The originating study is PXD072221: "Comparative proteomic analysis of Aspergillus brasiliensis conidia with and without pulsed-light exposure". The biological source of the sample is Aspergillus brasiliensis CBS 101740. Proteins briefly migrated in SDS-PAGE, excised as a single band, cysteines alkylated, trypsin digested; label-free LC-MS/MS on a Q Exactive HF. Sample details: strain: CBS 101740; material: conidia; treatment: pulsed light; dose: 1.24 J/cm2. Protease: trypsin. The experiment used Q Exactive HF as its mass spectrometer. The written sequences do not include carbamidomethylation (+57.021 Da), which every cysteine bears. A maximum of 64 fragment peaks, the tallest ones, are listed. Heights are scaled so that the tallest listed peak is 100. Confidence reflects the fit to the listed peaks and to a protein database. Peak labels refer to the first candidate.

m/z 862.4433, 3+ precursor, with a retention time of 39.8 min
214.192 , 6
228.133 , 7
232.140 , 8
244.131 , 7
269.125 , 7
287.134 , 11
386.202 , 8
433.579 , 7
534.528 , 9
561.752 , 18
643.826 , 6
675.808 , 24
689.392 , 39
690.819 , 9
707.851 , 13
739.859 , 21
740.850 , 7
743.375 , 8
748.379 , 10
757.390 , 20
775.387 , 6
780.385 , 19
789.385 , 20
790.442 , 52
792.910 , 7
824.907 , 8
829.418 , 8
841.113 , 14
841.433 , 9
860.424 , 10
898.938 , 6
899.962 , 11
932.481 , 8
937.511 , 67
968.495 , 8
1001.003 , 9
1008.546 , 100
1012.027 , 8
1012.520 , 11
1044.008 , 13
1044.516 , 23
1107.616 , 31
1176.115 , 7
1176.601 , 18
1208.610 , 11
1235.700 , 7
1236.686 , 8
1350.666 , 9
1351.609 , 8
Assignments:
232.140	y2 +GR
689.392	y7
790.442	y8 +T
937.511	y9 +F
1008.546	y10 +A
1107.616	y11 +V
1235.700	y12 +K
1044.008	y19++
829.418	y24+++
228.133	b3 +VAG
386.202	b5 +SA
860.424	b9
561.752	b11++ +M[Oxidation]D
675.808	b13++ +ID
739.859	b14++ +K
789.385	b15++ +V
824.907	b16++ +A
780.385	b15-H2O++
841.113	parent-CH4SO+++
244.131	internal DK
287.134	internal AGSA
1044.516	y19++ isotope
Peptide call: VAGSAISHHM[Oxidation]DIDKVAFTGSTLVGR
Estimated probability: 99%
Lower-ranked matches: none close
PTMs: oxidation on M10
Calculated mass: 2584.3068 Da
Precursor error: +0.5 ppm
Bond coverage: 13 of 24
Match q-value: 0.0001
Source protein: Aldehyde dehydrogenase (ASPBRDRAFT_194438, A0A1L9UPC5)
Taxon: Aspergillus brasiliensis
Precursor neutral mass: 2584.308 Da
Residues whose order the peaks leave open: A2-G3, S4-A5, S7-H9, M10-D11, I12-D13, G19-V23, G24-R25